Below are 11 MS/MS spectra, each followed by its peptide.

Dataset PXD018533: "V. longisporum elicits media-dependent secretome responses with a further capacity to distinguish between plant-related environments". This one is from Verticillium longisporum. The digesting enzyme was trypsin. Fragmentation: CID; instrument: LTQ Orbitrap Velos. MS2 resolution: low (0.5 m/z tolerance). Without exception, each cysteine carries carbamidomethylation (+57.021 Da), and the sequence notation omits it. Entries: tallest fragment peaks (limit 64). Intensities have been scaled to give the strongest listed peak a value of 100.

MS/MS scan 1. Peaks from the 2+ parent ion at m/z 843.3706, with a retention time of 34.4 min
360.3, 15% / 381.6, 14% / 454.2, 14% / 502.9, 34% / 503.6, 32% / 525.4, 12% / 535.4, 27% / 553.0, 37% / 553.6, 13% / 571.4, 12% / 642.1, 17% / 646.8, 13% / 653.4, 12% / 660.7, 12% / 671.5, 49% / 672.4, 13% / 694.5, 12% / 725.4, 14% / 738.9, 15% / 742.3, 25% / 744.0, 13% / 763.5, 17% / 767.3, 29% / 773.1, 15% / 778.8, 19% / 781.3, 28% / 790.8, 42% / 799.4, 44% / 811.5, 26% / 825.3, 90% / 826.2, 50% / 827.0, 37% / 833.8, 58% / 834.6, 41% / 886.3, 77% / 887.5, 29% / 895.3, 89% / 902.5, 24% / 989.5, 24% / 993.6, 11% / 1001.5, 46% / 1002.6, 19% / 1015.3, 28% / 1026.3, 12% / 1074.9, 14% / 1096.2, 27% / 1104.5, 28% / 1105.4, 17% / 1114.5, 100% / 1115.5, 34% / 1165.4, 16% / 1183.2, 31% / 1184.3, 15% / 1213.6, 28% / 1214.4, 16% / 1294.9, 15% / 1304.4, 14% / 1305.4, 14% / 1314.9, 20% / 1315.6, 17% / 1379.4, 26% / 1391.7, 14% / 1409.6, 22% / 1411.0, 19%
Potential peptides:
#1 M[+15.9949]SFSLDSCAPAPVCK (0.99)
Ion assignments: y10++ (553.0), y6 (671.5), y6 iso1 (672.4), y7-NH3 (725.4), y7 (742.3), prec-H2O++ (834.6), y8 (902.5), y9 (989.5), b9 (1015.3), y10 (1104.5), y10 iso1 (1105.4), b11-H2O (1165.4), b11 (1183.2), b11 iso1 (1184.3), y12 (1304.4), y12 iso1 (1305.4)

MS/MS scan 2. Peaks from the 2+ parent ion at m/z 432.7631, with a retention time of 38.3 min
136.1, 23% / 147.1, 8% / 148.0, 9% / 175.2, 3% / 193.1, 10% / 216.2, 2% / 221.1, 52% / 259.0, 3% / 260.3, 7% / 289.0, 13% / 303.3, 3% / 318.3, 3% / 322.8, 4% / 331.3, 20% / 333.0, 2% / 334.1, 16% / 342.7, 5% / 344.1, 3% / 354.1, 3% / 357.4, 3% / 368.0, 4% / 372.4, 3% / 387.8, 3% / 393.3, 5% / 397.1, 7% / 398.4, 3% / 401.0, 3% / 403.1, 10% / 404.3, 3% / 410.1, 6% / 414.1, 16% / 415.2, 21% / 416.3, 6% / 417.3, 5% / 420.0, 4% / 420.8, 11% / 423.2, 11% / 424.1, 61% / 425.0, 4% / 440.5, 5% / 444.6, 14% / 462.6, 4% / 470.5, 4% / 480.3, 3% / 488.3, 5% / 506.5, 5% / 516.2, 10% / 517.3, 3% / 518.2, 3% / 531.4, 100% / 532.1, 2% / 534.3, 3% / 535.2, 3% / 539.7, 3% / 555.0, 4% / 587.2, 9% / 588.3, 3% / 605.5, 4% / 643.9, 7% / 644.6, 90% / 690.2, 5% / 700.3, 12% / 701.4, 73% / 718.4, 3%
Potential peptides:
#1 YGLSIALK (0.99)
Ion assignments: y1 (147.1), a2 (193.1), b2 (221.1), y2 (260.3), y3 (331.3), b3 (334.1), b4-H2O (403.1), b4-H2O iso1 (404.3), prec-H2O++ (424.1), b5-H2O (516.2), b5-H2O iso1 (517.3), y5 (531.4), b5 (534.3), b6-H2O (587.2), b6-H2O iso1 (588.3), b6 (605.5), y6 (644.6), y7 (701.4), b7 (718.4)

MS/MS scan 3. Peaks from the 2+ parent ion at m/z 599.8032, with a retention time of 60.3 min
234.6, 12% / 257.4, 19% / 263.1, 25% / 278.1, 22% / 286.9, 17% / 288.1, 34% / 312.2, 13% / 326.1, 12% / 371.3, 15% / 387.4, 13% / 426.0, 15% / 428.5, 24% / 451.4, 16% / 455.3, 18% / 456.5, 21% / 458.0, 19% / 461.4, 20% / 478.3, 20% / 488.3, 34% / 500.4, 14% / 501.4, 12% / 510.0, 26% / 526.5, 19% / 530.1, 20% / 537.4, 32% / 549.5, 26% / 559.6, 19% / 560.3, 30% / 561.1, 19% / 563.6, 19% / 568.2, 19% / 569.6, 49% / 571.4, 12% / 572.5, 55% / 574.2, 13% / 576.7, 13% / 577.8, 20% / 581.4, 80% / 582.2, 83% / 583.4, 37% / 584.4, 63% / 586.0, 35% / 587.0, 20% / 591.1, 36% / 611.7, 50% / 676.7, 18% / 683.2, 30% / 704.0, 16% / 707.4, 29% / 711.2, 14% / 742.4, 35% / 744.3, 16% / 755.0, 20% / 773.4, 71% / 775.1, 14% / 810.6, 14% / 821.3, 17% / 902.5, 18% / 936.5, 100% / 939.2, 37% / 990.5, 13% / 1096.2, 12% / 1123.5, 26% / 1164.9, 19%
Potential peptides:
#1 DFYDGLLDIK (0.90)
Ion assignments: b2 (263.1), y7++ (387.4), y4 (488.3), y5-NH3 (584.4), prec-H2O++ (591.1), b6 (711.2), y7 (773.4), y8 (936.5)

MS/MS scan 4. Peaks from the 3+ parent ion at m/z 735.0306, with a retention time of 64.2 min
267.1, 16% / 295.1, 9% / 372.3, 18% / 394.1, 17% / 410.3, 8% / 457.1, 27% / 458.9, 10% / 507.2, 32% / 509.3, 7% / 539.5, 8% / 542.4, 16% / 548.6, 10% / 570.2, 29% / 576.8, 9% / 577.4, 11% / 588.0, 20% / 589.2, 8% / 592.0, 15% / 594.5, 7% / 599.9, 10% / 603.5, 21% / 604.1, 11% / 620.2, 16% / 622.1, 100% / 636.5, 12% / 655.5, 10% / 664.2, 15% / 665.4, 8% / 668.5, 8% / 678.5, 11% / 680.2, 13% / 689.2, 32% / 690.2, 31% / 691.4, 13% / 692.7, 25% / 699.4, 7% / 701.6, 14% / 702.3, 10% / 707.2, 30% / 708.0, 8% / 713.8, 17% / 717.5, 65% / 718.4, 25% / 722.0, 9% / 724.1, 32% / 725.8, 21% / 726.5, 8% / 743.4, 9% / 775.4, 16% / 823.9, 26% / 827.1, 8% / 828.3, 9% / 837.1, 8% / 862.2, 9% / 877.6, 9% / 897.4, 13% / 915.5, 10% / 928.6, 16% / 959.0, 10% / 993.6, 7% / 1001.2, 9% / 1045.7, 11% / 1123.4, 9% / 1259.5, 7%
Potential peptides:
#1 IAELLDFINVM[+15.9949]TYDLM[+15.9949]NR (0.90)
Ion assignments: y9++ (588.0), b6 (655.5), y5 (664.2), b12++ (689.2), y11++ (701.6), y6 (827.1), b14++ (828.3), b8-H2O (897.4), b8 (915.5), y7 (928.6), y17++ (1045.7)

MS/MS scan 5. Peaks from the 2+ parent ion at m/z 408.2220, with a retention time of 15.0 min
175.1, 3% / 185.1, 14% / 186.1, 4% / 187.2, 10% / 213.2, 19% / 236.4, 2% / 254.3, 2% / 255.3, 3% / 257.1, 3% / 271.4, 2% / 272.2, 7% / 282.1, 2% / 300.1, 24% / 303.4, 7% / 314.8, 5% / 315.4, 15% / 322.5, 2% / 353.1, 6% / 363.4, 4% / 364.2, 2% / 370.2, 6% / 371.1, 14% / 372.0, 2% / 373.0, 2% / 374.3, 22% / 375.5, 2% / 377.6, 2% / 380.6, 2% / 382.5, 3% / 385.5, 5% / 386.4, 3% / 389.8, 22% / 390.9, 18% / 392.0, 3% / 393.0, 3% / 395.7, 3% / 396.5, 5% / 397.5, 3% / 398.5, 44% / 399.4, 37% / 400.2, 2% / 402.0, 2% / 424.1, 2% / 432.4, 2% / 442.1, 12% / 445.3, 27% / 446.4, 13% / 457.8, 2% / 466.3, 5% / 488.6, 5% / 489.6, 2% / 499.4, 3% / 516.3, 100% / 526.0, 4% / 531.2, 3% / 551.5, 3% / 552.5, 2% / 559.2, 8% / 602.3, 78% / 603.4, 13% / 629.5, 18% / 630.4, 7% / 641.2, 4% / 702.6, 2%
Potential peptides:
#1 DAIAAAQR (0.99)
Ion assignments: y1 (175.1), b2 (187.2), a3 (272.2), b3-H2O (282.1), b3 (300.1), y2 (303.4), y6++ (315.4), b4 (371.1), b4 iso1 (372.0), y3 (374.3), y3 iso1 (375.5), b5 (442.1), y4 (445.3), y5-NH3 (499.4), y5 (516.3), y6 (629.5), y6 iso1 (630.4)

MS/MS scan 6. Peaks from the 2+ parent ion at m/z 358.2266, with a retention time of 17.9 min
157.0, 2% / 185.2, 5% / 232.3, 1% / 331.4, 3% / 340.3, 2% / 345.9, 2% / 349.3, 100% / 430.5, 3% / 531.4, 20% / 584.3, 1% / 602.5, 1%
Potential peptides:
#1 IATVVGR (0.99)
Ion assignments: b2 (185.2), y2 (232.3), y3 (331.4), prec-H2O++ (349.3), y4 (430.5), y5 (531.4)

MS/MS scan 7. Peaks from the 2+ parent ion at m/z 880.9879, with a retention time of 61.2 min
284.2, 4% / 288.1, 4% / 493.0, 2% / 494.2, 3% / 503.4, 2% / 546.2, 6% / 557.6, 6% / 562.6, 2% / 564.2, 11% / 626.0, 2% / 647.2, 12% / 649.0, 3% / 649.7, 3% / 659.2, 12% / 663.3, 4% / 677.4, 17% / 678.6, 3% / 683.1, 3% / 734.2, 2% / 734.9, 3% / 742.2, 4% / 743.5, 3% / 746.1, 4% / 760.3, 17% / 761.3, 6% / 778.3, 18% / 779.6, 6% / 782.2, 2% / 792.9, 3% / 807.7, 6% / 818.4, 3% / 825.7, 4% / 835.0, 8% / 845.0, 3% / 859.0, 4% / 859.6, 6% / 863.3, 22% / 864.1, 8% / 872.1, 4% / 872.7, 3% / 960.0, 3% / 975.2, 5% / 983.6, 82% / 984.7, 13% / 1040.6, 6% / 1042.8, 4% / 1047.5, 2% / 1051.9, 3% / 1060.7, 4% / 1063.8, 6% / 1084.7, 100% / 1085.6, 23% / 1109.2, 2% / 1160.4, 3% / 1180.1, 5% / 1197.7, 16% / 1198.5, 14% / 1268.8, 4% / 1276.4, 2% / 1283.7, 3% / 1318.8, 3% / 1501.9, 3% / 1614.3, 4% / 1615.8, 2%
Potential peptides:
#1 YITDAITPEEAIALLK (0.90)
Ion assignments: b5-H2O (546.2), b5 (564.2), b6-H2O (659.2), b6 (677.4), b7-H2O (760.3), b7-H2O iso1 (761.3), b7 (778.3), prec-H2O++ (872.1), y9 (983.6), y9 iso1 (984.7), y10 (1084.7), y10 iso1 (1085.6), y11 (1197.7), y11 iso1 (1198.5), y12 (1268.8)

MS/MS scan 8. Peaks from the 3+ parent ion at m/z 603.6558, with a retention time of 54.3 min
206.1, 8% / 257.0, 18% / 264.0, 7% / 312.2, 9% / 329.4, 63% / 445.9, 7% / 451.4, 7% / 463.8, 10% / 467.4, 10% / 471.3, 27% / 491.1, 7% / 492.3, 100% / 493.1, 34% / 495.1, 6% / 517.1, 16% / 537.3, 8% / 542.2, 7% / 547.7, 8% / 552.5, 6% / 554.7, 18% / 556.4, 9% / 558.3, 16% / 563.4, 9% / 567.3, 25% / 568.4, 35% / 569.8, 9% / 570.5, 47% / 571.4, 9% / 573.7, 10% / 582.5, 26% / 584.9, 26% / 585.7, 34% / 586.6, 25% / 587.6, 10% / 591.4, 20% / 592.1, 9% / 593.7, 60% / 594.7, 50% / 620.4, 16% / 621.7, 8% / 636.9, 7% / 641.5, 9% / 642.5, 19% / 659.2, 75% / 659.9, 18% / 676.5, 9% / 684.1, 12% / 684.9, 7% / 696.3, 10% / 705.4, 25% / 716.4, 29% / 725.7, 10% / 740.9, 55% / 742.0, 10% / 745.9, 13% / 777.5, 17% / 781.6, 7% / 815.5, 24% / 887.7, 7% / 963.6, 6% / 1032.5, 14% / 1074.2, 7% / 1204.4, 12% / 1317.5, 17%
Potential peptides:
#1 ATGAVAVLYDATALYPGR (0.99)
Ion assignments: y3-NH3 (312.2), y3 (329.4), b6 (471.3), y4 (492.3), y4 iso1 (493.1), b11++ (517.1), b7-H2O (552.5), b12-H2O++ (558.3), b12++ (567.3), b7 (570.5), b7 iso1 (571.4), b13-H2O++ (593.7), y11++ (620.4), b14++ (659.2), y6 (676.5), y13++ (705.4), b15++ (740.9), y14-H2O++ (745.9), y7 (777.5), y15-H2O++ (781.6), y9 (963.6), b11 (1032.5)

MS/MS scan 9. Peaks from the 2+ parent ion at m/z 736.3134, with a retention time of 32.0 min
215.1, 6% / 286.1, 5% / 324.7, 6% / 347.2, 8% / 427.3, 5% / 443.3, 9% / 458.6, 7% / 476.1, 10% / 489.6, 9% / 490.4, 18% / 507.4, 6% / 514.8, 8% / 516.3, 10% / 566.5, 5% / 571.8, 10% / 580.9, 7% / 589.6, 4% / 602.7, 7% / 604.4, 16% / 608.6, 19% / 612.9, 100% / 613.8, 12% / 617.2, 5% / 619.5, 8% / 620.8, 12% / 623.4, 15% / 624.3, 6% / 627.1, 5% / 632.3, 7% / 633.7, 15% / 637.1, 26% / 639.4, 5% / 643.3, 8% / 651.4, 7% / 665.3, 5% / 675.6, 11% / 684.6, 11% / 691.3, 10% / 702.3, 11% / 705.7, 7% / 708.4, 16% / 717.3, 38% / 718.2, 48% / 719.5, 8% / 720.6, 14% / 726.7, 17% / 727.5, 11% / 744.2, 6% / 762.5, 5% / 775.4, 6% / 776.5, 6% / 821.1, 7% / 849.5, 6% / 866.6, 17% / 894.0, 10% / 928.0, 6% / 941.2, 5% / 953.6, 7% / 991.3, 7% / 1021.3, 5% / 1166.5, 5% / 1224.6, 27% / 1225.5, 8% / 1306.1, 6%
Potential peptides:
#1 SCPDM[+15.9949]IEGDLYR (0.90)
Ion assignments: y4 (566.5), y10++ (612.9), y5 (623.4), y5 iso1 (624.3), b6-H2O (702.3), b7 (849.5), b9 (1021.3), y10 (1224.6), y10 iso1 (1225.5)

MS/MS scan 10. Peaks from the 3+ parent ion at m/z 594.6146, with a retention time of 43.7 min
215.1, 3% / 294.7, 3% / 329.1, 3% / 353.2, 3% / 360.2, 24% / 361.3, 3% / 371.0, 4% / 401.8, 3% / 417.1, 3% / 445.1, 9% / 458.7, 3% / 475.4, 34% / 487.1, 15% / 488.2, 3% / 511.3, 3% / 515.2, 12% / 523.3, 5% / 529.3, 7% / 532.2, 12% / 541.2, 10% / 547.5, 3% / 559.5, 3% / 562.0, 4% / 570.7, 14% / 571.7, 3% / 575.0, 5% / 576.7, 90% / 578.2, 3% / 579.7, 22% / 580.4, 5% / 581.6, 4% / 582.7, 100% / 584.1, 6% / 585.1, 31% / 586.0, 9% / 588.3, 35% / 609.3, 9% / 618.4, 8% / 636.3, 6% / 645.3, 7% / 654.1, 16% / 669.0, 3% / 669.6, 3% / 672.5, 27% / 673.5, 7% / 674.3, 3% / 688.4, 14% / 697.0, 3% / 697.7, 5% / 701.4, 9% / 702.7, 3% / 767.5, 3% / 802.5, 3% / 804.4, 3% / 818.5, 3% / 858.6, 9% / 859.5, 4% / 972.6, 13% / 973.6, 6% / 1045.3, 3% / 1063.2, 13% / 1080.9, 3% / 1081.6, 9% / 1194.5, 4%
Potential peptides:
#1 ETSAGTGDFNTLLDNAR (0.99)
Ion assignments: y5++ (294.7), y3 (360.2), y3 iso1 (361.3), y7++ (401.8), y8++ (458.7), y4 (475.4), b6-H2O (529.3), y9++ or b11-H2O++ (532.2), b11++ (541.2), y5 (588.3), y11-H2O++ (609.3), y11++ (618.4), y12++ (669.0), y13-H2O++ (688.4), y6 (701.4), y7 (802.5), b16++ (804.4), b11 (1081.6), b12 (1194.5)

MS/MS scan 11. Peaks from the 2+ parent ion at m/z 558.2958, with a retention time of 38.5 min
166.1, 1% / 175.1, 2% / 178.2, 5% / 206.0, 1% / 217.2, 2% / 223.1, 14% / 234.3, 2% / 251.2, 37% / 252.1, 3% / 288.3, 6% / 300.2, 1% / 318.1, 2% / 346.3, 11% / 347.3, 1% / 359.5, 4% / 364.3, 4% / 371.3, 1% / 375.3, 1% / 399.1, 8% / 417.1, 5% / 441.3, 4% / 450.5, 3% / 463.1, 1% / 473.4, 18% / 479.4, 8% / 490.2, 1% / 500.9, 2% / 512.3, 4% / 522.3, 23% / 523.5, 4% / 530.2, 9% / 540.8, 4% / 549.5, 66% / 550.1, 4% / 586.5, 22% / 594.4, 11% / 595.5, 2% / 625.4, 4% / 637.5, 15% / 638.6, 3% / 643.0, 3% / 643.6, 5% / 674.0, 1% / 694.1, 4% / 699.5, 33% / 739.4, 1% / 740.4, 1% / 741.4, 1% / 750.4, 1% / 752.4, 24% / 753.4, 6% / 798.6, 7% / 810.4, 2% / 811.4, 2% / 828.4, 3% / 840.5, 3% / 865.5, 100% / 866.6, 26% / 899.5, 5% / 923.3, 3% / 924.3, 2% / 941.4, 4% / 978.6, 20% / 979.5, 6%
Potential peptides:
#1 HLIDDFVTR (0.99)
Ion assignments: y1 (175.1), a2 (223.1), b2 (251.2), b3-H2O (346.3), b3 (364.3), y3 (375.3), b4 (479.4), y4 (522.3), y4 iso1 (523.5), prec-H2O++ (549.5), b5 (594.4), b5 iso1 (595.5), y5 (637.5), y5 iso1 (638.6), y6 (752.4), y6 iso1 (753.4), b7 (840.5), y7 (865.5), y7 iso1 (866.6), b8 (941.4), y8 (978.6), y8 iso1 (979.5)